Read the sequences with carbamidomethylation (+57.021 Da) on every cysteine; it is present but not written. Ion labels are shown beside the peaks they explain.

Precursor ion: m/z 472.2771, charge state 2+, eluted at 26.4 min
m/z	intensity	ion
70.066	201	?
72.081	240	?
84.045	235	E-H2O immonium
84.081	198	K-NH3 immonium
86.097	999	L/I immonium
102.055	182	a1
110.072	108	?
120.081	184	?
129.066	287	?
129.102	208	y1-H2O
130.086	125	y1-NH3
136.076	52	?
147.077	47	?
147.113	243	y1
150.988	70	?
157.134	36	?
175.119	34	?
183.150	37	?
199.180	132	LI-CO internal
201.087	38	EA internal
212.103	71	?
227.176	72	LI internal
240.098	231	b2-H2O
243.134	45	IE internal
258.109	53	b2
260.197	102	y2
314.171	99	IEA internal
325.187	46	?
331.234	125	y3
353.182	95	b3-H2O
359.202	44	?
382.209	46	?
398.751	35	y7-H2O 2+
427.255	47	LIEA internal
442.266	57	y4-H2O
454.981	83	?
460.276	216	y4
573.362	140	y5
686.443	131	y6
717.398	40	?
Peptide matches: {"EQLIEALK": "99%"}
Modified residues: none | Precursor mass error: +1.1 ppm | Explained intensity: 70% | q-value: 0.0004 | Protein: Aspartate-semialdehyde dehydrogenase (asd, C7GFF4) | Location: 268-275 | Order not fixed by the main ion series: E1-Q2

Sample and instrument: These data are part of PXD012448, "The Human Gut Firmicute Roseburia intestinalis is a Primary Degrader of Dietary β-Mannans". The sample comes from Roseburia intestinalis L1-82. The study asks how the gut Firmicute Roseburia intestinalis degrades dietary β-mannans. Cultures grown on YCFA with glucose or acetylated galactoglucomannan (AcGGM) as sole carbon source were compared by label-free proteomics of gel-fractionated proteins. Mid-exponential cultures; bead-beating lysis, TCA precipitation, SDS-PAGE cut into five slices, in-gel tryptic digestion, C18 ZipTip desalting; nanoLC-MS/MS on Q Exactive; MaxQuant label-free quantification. Recorded for this sample: strain: L1-82; genome: PRJNA30005; medium: YCFA with 0.5% acetylated galactoglucomannan; time: mid-exponential phase. Protease used: trypsin. Data were collected with HCD fragmentation on Q Exactive.